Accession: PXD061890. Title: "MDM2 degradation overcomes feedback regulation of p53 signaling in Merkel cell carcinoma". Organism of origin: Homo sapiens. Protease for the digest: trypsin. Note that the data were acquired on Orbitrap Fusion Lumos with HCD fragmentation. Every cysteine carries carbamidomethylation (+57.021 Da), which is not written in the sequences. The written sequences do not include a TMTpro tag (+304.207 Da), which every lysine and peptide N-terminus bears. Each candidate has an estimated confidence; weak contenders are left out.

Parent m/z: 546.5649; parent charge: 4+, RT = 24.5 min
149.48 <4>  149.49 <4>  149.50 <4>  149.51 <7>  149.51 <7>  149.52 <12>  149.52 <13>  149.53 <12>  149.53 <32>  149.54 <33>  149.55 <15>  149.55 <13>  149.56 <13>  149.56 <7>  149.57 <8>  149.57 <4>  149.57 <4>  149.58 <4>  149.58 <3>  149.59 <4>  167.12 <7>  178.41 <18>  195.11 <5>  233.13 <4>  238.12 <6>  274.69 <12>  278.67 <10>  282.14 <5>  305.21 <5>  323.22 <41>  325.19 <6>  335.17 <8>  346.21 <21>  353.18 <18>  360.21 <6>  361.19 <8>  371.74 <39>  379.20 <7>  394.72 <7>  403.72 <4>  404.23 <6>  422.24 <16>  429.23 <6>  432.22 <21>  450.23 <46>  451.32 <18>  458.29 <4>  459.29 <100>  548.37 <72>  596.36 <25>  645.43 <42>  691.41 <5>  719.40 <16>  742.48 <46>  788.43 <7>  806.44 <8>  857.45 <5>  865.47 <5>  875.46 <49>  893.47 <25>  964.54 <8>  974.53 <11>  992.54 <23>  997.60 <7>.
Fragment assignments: b2 at 459.29, y2 at 548.37, b6-H2O at 875.46, y4 at 742.48, int(PPPSA) at 450.23, y3 at 645.43, y3(2+) at 323.22, y4(2+) at 371.74, b6 at 893.47, y9(2+) at 596.36, b7 at 992.54, y1 at 451.32, int(PPSA) at 353.18, b4 at 719.40, y2(2+) at 274.69, b7-H2O at 974.53, a7 at 964.54, b5 at 806.44, b5-H2O at 788.43, int(PPPS) at 379.20, y7 at 997.60, int(PP-CO) at 167.12, int(PPS) at 282.14, a4 at 691.41, whole tag at 305.21, int(PP) at 195.11, a6 at 865.47
Potential peptides:
* PGPYSSVPPPSAPPPK, 99%
Modified residues: only the fixed ones | Chemical formula: C90[13C]14H161N19[15N]4O27 | Calculated monoisotopic mass: 2182.2283 Da | Mass error: +1.0 ppm | Backbone bonds with an ion: 10 of 15 | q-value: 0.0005 | Protein match: Nucleolar and coiled-body phosphoprotein 1 (NOLC1, Q14978) | Species: Homo sapiens | Measured neutral mass: 2182.230 Da | Residues the ladder does not order: P1-G2, P3-Y4, P10-A12